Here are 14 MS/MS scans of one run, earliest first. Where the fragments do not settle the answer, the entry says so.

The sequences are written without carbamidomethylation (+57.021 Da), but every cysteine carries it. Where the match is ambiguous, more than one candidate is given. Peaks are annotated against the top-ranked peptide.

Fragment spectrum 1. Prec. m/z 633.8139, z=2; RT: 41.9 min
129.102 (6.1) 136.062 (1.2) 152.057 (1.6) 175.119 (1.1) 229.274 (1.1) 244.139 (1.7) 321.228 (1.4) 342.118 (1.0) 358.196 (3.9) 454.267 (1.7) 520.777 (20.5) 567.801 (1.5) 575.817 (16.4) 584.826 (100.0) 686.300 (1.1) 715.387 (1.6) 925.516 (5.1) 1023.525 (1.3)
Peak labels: y1 +R = 175.119 | y2 +S[Phospho] = 342.118 | b4 = 454.267 | b8 = 925.516 | y2-H3PO4 = 244.139 | y6-H3PO4 = 715.387 | y6-H3PO4(2+) = 358.196 | y9-H3PO4(2+) = 520.777 | b3-H2O = 321.228 | precursor-H3PO4(2+) = 584.826
Assignment: KPIDSLRDS[Phospho]R
Conf.: 0.90
PTMs: phosphorylation on S9; Mass error: +0.3 ppm; Backbone bonds with an ion: 3 of 9; Protein match: Serine/arginine repetitive matrix protein 2 (SRRM2, Q9UQ35)

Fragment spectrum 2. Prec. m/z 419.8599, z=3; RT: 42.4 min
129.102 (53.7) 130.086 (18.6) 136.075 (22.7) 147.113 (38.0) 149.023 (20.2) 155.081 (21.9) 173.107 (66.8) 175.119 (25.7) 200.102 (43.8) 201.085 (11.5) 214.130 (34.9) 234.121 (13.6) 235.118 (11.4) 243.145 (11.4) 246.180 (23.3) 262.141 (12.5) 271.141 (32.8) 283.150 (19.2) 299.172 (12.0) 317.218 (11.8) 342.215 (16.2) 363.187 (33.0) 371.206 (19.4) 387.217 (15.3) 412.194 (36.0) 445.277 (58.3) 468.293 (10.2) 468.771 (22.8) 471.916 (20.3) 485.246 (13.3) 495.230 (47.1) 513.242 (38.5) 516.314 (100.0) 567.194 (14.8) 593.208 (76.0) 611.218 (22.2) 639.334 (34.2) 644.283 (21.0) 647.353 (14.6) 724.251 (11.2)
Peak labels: nothing assigned
Assignment: unidentified

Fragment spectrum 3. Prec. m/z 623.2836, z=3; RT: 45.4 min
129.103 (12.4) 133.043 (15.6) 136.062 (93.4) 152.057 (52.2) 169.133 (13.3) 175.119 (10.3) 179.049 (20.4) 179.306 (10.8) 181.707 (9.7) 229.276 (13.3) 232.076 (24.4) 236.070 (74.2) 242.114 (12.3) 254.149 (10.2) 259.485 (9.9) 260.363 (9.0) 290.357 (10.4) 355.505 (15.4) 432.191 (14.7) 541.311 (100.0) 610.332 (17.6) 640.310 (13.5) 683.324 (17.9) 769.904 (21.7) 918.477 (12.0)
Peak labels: y1 +R = 175.119 | y5 = 541.311 | y14(2+) = 683.324 | b2 +AC = 232.076 | y6-H3PO4 = 610.332 | y17-H3PO4(2+) = 769.904 | int SGP = 242.114 | int CTGL = 432.191 | imm(C(cam)) = 133.043
Assignment: ACTGLSGPGSGSKS[Phospho]PPATR
Conf.: 0.85
PTMs: phosphorylation on S14; Mass error: -0.3 ppm; Backbone bonds with an ion: 4 of 18; Protein match: Protein capicua homolog (CIC, Q96RK0)

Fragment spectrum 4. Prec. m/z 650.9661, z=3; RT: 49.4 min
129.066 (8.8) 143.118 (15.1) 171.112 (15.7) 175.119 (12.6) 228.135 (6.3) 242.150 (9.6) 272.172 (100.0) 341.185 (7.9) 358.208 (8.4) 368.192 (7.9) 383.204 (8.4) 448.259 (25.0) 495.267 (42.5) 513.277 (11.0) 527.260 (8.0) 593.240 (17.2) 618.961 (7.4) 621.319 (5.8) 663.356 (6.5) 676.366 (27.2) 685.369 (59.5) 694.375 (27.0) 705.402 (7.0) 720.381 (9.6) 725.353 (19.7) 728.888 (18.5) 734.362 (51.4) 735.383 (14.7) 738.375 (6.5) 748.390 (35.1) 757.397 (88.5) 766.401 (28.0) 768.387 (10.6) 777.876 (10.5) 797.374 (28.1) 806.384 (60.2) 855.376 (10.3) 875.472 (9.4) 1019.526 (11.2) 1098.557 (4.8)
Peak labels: y1 +R = 175.119 | y2 +P = 272.172 | y5 +PGS[Phospho] = 593.240 | y15(2+) = 855.376 | b2 +AG = 129.066 | b3 +L = 242.150 | y5-H3PO4 = 495.267 | y11-H3PO4(2+) = 621.319 | y13-H3PO4(2+) = 734.362 | y14-H3PO4(2+) = 777.876 | y15-H3PO4(2+) = 806.384 | b5-H2O = 368.192 | int GL-CO = 143.118 | int GL = 171.112 | int GLG = 228.135 | int PER = 383.204 | int PERPPK = 705.402
Assignment: AGLGSPERPPKTS[Phospho]PGS[Phospho]PR
Conf.: 0.80
Other candidates: AGLGSPERPPKT[Phospho]SPGS[Phospho]PR (0.15)
The doubt is over which residue is modified.
Protein match: Coiled-coil domain-containing protein 86 (CCDC86, Q9H6F5)

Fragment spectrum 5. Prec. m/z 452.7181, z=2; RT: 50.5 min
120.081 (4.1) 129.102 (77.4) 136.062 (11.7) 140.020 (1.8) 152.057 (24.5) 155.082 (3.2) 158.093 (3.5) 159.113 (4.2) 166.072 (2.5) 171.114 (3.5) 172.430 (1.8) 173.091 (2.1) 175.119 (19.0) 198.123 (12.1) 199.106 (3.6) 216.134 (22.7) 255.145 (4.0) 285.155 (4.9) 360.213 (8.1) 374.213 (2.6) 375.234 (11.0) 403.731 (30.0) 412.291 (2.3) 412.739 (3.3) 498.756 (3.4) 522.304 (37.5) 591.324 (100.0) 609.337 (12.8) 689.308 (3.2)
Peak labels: y1 +R = 175.119 | y3 +SL = 375.234 | y4 +F = 522.304 | y5 +S[Phospho] = 689.308 | b2 +SK = 216.134 | y1-NH3 = 158.093 | y5-H3PO4 = 591.324 | y6-H3PO4(2+) = 360.213 | b2-H2O = 198.123 | b2-NH3 = 199.106 | b3-H3PO4 = 285.155 | precursor-H3PO4(2+) = 403.731 | imm(F) = 120.081
Assignment: SKS[Phospho]FSLR
Conf.: 0.90
PTMs: phosphorylation on S3; Mass error: +0.1 ppm; Backbone bonds with an ion: 4 of 6; Protein match: LIM domain-containing protein 2 (LIMD2, Q9BT23)

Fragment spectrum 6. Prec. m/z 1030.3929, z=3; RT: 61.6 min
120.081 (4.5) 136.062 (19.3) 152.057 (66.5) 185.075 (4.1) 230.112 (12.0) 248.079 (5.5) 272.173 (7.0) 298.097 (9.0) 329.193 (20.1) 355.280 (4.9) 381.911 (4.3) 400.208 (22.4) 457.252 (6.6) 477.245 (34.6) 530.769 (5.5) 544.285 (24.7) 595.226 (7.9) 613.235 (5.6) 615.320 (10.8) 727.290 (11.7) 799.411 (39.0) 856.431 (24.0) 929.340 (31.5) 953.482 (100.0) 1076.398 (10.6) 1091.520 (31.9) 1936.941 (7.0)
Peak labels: y2 +PR = 272.173 | y3 +G = 329.193 | y4 +Q = 457.252 | y5 +S = 544.285 | y6 +A = 615.320 | y8 +PS = 799.411 | y8(2+) = 400.208 | y9 +G = 856.431 | y10 +P = 953.482 | y10(2+) = 477.245 | b2 +HC = 298.097 | b5 +DSI = 613.235 | b6 +N = 727.290 | b8 +SD = 929.340 | b9 +F = 1076.398 | b5-H2O = 595.226 | imm(F) = 120.081
Assignment: HCDSINSDFGSESGGCGDSS[Phospho]PGPSASQGPR
Conf.: 0.45
Other candidates: HCDSINSDFGS[Phospho]ESGGCGDSSPGPSASQGPR (0.15); HCDSINSDFGSES[Phospho]GGCGDSSPGPSASQGPR (0.15); HCDSINSDFGSESGGCGDS[Phospho]SPGPSASQGPR (0.15)
The doubt is over which residue is modified.
Protein match: Serine/threonine-protein kinase Nek9 (NEK9, Q8TD19)

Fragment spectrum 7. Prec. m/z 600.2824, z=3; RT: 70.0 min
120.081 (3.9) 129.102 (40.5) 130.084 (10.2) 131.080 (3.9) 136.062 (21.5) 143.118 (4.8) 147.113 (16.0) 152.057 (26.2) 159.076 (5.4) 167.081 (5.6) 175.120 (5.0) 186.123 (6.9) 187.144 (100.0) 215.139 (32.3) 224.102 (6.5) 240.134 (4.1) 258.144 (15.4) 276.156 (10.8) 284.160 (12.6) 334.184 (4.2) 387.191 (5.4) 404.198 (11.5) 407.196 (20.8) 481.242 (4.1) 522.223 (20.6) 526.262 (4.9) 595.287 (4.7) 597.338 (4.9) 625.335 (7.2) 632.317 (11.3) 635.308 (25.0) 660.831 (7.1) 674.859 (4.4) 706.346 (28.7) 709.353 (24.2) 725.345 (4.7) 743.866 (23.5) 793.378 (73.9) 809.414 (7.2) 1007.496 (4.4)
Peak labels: y1 +K = 147.113 | y2 +E = 276.156 | y3 +M = 407.196 | y4 +D = 522.223 | y5 +L = 635.308 | y6 +A = 706.346 | y7 +S = 793.378 | y11(2+) = 632.317 | y12(2+) +G = 660.831 | y13(2+) +P = 709.353 | b2 +TL = 215.139 | y1-H2O = 129.102 | y1-NH3 = 130.084 | y2-H2O = 258.144 | y14-H3PO4(2+) = 743.866 | b3-H3PO4 = 284.160 | b8-H3PO4 = 809.414 | a2 = 187.144 | int SA-CO = 131.080 | int SA = 159.076 | int GK = 186.123 | int SALD = 387.191 | int PGKEN = 526.262 | int PGKENV = 625.335
Assignment: TLS[Phospho]PGKENVSALDMEK
Conf.: 0.99
PTMs: phosphorylation on S3; Mass error: +1.9 ppm; Backbone bonds with an ion: 11 of 15; Protein match: Pinin (PNN, Q9H307)

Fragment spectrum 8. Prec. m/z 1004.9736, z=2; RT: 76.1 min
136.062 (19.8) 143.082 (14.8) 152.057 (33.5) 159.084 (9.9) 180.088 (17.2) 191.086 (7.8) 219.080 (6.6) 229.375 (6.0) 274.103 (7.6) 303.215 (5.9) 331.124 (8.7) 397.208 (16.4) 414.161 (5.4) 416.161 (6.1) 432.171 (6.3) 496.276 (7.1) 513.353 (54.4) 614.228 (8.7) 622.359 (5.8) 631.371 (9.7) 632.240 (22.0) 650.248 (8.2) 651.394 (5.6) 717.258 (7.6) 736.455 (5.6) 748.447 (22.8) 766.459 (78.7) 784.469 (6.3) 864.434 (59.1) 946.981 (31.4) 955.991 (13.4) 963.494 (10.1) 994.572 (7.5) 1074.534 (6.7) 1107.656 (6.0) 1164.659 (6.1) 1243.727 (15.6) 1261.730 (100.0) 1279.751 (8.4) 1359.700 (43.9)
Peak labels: y2 +RK = 303.215 | y4 +PL = 513.353 | y7 +PSS[Phospho] = 864.434 | y8 +V = 963.494 | y12 = 1359.700 | b2 +SM = 219.080 | b7 = 650.248 | y7-H3PO4 = 766.459 | y9-H3PO4 = 994.572 | y9-H2O = 1074.534 | y10-H3PO4 = 1107.656 | y11-H3PO4 = 1164.659 | y12-H3PO4 = 1261.730 | y12-H3PO4(2+) = 631.371 | b5-H2O = 416.161 | b7-H2O = 632.240 | a2 = 191.086 | precursor-H3PO4(2+) = 955.991 | int TGD = 274.103 | int GTGD = 331.124 | int PGLE = 397.208 | int PGLEV = 496.276
Assignment: SMGTGDTPGLEVPSS[Phospho]PLRK
Conf.: 0.95
PTMs: phosphorylation on S15; Mass error: -0.5 ppm; Backbone bonds with an ion: 6 of 18; Protein match: Zinc finger C3HC-type protein 1 (ZC3HC1, Q86WB0)

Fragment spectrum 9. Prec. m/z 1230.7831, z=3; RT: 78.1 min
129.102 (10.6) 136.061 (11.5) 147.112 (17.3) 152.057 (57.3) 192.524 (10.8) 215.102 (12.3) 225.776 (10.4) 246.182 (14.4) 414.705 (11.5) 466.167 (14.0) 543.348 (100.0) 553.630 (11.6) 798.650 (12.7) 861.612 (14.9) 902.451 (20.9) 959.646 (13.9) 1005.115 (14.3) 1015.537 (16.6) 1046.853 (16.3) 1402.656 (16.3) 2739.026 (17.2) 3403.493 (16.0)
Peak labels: y1 +K = 147.112 | y2 +V = 246.182 | y5 +PTV = 543.348 | y8 +EDD = 902.451 | y9 +L = 1015.537 | y12 +EEE = 1402.656 | b2 +VD = 215.102 | y1-H2O = 129.102
Assignment: VDEEDS[Phospho]DEESHHDEMS[Phospho]EQEEELEDDPTVVK
Conf.: 0.20
Other candidates: VDEEDSDEES[Phospho]HHDEMS[Phospho]EQEEELEDDPTVVK (0.20); VDEEDS[Phospho]DEES[Phospho]HHDEMSEQEEELEDDPTVVK (0.20)
The doubt is over which residue is modified.

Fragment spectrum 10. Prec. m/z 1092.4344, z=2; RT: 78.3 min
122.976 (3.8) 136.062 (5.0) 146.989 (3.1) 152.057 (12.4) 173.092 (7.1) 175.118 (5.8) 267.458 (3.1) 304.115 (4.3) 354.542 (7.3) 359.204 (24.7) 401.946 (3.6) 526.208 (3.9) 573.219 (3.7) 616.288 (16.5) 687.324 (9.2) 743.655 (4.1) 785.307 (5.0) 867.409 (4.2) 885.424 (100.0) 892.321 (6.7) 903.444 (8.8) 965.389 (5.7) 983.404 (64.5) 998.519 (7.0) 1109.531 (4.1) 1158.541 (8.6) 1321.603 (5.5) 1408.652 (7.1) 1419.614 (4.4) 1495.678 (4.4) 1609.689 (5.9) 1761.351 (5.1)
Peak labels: y1 +R = 175.118 | y3 +PS = 359.204 | y4 +S[Phospho] = 526.208 | y7 +AGM = 785.307 | y9 +PT = 983.404 | b2 +TA = 173.092 | y6-H3PO4 = 616.288 | y7-H3PO4 = 687.324 | y9-H3PO4 = 885.424 | y9-H2O = 965.389 | y10-H3PO4 = 998.519 | y11-H3PO4 = 1158.541 | y12-H3PO4 = 1321.603 | y13-H3PO4 = 1408.652 | y14-H3PO4 = 1495.678 | b6-H2O = 573.219 | int SDT = 304.115
Assignment: TASDTDSSYCIPTAGMS[Phospho]PSR
Conf.: 0.99
PTMs: phosphorylation on S17; Mass error: -0.3 ppm; Backbone bonds with an ion: 6 of 19; Protein match: GRB2-associated-binding protein 1 (GAB1, Q13480)

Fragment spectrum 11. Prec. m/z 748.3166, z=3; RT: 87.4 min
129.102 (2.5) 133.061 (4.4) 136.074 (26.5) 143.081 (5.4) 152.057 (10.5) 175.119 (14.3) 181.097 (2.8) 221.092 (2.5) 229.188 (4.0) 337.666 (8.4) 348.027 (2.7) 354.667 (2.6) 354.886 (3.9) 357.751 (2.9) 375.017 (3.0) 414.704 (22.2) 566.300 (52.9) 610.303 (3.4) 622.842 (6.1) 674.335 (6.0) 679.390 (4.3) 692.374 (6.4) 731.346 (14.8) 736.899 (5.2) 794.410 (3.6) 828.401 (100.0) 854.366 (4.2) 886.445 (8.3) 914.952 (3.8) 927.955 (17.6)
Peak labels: y1 +R = 175.119 | y5(2+) = 337.666 | y6 +G = 731.346 | y7 +P = 828.401 | y7(2+) = 414.704 | b9-H3PO4 = 854.366 | int GY = 221.092 | imm(Y) = 136.074
Assignment: AENNS[Phospho]EVGASGYGVPGPTWDR
Conf.: 0.60
Other candidates: AENNSEVGAS[Phospho]GYGVPGPTWDR (0.15); AENNSEVGASGY[Phospho]GVPGPTWDR (0.15)
The doubt is over which residue is modified.
Protein match: ATP-dependent RNA helicase A (DHX9, Q08211)

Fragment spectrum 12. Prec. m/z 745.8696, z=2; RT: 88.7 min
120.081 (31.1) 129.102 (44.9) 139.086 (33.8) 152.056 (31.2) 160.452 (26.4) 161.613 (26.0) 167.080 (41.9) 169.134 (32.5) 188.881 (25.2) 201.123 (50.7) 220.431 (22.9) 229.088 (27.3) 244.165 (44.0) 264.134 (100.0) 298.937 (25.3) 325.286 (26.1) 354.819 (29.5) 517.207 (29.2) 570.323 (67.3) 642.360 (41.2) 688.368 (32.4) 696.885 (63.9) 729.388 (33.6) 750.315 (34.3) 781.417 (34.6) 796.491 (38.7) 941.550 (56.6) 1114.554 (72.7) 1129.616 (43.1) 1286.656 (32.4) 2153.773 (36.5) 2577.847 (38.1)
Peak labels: y6 = 570.323 | y8 +LL = 796.491 | y11 +TTM = 1129.616 | y1-H2O = 129.102 | y2-NH3 = 201.123 | b2-H3PO4 = 167.080 | b3-H3PO4 = 264.134 | precursor-H3PO4(2+) = 696.885
Assignment: S[Phospho]PPTTMLLPASPAK
Conf.: 0.90
PTMs: phosphorylation on S1; Mass error: -0.3 ppm; Backbone bonds with an ion: 3 of 13; Protein match: HMG domain-containing protein 4 (HMGXB4, Q9UGU5)

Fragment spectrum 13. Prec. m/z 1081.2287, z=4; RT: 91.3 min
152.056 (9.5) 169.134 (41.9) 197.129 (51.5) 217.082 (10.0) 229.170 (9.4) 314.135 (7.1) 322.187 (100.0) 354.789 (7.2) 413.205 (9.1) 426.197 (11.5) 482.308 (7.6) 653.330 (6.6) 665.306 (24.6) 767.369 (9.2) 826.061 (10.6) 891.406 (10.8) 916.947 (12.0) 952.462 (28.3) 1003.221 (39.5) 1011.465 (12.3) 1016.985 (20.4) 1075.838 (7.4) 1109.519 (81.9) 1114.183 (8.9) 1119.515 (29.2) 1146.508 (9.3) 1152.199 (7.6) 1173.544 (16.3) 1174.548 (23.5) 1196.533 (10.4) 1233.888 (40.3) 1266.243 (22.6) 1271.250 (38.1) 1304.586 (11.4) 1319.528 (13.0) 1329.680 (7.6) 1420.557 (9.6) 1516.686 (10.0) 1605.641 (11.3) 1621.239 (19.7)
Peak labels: y2 +FR = 322.187 | y5 +PMD = 665.306 | y7 +PE = 891.406 | y15(2+) = 916.947 | y16(2+) +A = 952.462 | y17(2+) +E = 1016.985 | y19(2+) +GQ = 1109.519 | b2 +SE = 217.082 | b3 +P = 314.135 | b4 +V = 413.205 | y28-H3PO4(2+) = 1621.239 | b22-H3PO4(2+) = 1196.533 | int PV-CO = 169.134 | int PV = 197.129 | int PVINND = 653.330
Assignment: SEPVINNDNPLES[Phospho]NDEKEGQEATCSRPQIVPEPMDFR
Conf.: 0.90
PTMs: phosphorylation on S13; Mass error: -1.9 ppm; Backbone bonds with an ion: 10 of 36; Protein match: Nuclear autoantigen Sp-100 (SP100, P23497)

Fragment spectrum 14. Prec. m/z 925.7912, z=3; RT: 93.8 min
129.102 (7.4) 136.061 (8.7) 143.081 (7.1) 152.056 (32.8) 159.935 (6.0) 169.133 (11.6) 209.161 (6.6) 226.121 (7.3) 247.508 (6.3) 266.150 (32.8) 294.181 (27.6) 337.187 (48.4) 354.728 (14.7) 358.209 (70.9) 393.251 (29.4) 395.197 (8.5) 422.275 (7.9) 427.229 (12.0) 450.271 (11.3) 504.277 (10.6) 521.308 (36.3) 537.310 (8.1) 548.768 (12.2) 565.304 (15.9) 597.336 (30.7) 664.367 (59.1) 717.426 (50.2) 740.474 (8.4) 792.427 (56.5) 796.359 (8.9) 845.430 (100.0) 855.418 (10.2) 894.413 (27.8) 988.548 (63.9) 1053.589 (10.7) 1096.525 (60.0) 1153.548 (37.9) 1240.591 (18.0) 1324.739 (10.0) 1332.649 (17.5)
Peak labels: y4 = 358.209 | y19(2+) = 894.413 | b2 +AA = 143.081 | b6 = 565.304 | b7 +V = 664.367 | b8 +Q = 792.427 | b10 +PV = 988.548 | b14 = 1324.739 | y1-H2O = 129.102 | y5-H3PO4 = 427.229 | y7-H3PO4 = 597.336 | y9-H3PO4 = 855.418 | y12-H3PO4 = 1096.525 | y12-H3PO4(2+) = 548.768 | y13-H3PO4 = 1153.548 | y14-H3PO4 = 1240.591 | y19-H3PO4(2+) = 845.430 | int QP = 226.121 | int PPA = 266.150 | int PPV = 294.181 | int PPAA = 337.187 | int PPVV = 393.251 | int PPAAL = 450.271 | int PPVVQ = 521.308
Assignment: AAEPPVVQPVPPAALSGPSGEEGLS[Phospho]PGGK
Conf.: 0.90
PTMs: phosphorylation on S25; Mass error: -0.4 ppm; Backbone bonds with an ion: 7 of 28; Protein match: Lysine-specific demethylase 6B (KDM6B, O15054)

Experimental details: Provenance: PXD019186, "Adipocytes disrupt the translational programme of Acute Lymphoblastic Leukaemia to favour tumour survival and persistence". The sample originates from Homo sapiens. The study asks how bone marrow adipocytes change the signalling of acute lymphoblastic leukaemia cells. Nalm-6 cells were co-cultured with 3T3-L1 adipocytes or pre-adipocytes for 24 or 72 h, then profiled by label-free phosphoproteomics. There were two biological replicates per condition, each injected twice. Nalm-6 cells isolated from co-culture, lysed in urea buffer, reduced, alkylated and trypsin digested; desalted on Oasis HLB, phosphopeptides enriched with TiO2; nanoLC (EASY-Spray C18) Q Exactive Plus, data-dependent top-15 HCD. Conditions of this sample: strain: Nalm-6; material: leukaemia cells isolated from co-culture; health: acute lymphoblastic leukaemia; medium: RPMI 1640 with 10% FBS; extract: phosphopeptides (TiO2 enrichment). Digestion protease: trypsin.